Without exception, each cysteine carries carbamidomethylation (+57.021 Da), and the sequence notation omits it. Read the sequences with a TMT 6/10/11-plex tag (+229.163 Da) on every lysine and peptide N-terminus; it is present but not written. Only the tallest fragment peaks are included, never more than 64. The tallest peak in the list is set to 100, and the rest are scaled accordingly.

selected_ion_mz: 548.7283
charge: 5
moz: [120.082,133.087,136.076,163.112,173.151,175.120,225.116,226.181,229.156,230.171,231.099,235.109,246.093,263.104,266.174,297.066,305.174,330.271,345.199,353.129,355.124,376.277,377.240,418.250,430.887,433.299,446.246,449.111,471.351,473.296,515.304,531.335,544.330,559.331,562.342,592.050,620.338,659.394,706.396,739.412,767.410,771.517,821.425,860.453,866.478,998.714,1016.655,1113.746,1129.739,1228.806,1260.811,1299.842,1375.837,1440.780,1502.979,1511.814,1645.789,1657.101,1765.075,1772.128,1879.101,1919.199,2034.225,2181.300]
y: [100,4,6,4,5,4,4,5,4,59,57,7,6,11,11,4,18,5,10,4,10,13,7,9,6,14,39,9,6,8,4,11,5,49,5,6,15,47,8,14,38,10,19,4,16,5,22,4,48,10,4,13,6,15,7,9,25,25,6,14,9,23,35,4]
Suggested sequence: DTLFDFDKAVLKPEGK, 0.99
PTMs: only the fixed ones
Monoisotopic mass: 2738.6030 Da
Precursor mass error: +0.8 ppm
Cleavages seen: 15 of 15
Organism: Cupriavidus necator
Peptide ends: one end was not made by the enzyme
Residues the ladder does not order: none
Fragment annotation:
mz,ion
120.08,imm F
230.17,cleaved tag
235.11,FD-CO internal
263.10,FD internal
345.20,b(1)
376.28,y(1)
418.25,a(2)
433.30,y(2)
446.25,b(2)
471.35,LK internal
473.30,DK internal
531.34,a(3)
544.33,y(3)-H2O
559.33,b(3)
562.34,y(3)
659.39,y(4)
706.40,b(4)
821.43,b(5)
1016.66,y(5)
1129.74,y(6)
1228.81,y(7)
1299.84,y(8)
1440.78,b(8)
1511.81,b(9)
1657.10,y(9)
1772.13,y(10)
1919.20,y(11)
2034.23,y(12)
2181.30,y(13)

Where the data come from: The sample was obtained from Cupriavidus necator H16. Conditions of this sample: strain: H16; material: cells. Peptides were generated by digestion with trypsin. Instrument | Q Exactive. The software merged each recognised isotope cluster into one peak at charge 1.